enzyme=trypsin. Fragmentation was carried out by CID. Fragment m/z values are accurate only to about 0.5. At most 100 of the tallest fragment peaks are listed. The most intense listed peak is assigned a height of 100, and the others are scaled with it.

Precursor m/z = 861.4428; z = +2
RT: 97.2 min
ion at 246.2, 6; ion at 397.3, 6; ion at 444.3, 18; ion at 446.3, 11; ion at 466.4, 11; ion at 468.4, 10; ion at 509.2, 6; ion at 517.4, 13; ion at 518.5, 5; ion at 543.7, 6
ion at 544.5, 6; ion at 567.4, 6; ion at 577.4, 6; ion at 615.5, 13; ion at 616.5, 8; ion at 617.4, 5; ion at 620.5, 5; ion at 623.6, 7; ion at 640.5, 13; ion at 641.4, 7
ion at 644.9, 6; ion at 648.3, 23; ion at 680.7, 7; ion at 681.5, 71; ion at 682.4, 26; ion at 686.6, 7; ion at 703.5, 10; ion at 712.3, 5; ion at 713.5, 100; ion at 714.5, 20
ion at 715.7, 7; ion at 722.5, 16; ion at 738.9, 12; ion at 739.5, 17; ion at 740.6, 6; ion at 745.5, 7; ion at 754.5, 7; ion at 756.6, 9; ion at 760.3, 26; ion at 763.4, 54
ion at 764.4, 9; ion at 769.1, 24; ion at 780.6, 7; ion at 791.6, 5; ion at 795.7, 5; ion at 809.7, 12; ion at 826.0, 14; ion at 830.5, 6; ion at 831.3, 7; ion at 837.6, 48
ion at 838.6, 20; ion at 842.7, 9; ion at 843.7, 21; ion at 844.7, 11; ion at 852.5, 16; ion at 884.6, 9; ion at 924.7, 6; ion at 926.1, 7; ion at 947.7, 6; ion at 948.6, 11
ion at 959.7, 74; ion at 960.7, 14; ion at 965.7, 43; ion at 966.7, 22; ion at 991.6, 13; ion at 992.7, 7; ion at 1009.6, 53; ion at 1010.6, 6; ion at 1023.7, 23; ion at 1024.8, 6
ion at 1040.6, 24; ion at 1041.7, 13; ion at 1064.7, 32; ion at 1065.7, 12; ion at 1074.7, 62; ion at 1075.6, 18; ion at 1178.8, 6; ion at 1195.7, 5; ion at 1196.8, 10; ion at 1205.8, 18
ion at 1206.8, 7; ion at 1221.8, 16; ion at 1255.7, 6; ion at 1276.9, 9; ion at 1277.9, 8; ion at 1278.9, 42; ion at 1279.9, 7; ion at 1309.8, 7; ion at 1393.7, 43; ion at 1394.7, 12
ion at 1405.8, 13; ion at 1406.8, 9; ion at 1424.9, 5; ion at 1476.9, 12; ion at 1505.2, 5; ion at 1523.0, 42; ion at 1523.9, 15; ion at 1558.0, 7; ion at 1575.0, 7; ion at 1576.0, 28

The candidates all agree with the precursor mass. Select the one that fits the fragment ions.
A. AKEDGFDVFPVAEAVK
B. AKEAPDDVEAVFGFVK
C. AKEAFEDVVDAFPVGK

Answer: A
Series b and y, matched ions: 23 for A, 7 for B and 7 for C.

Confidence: firm
Fragment assignments: 246.2: y2, 444.3: b4, 446.3: y4, 517.4: y5, 518.5: y5 M+1, 616.5: y6, 620.5: a6, 648.3: b6, 703.5: b13^2, 713.5: y7, 714.5: y7 M+1, 745.5: b7-H2O, 763.4: b7, 764.4: b7 M+1, 826.0: y15^2, 852.5: parent-H2O^2, 959.7: y9, 960.7: y9 M+1, 991.6: b9-H2O, 1009.6: b9, 1010.6: b9 M+1, 1074.7: y10, 1075.6: y10 M+1, 1205.8: b11, 1206.8: b11 M+1, 1221.8: y11, 1276.9: b12, 1277.9: b12 M+1, 1278.9: y12, 1279.9: y12 M+1, 1393.7: y13, 1394.7: y13 M+1, 1405.8: b13, 1406.8: b13 M+1, 1476.9: b14, 1523.0: y14, 1523.9: y14 M+1, 1558.0: b15-H2O, 1576.0: b15